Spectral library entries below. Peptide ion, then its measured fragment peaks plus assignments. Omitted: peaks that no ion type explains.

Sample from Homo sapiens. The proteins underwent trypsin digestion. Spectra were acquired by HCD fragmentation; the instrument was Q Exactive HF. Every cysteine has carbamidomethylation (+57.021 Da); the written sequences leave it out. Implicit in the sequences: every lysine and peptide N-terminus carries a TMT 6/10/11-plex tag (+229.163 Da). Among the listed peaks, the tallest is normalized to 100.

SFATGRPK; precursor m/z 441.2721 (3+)
mz=112.087 int=7 <imm. R-NH3>; mz=120.081 int=15 <imm. F>; mz=230.170 int=100 <intact tag>; mz=237.168 int=6 <y2 2+>
mz=289.207 int=7 <a1>; mz=317.202 int=23 <b1>; mz=376.276 int=41 <y1>; mz=464.271 int=24 <b2>
mz=473.329 int=52 <y2>; mz=535.308 int=22 <b3>; mz=636.355 int=7 <b4>
Estimated confidence: 99%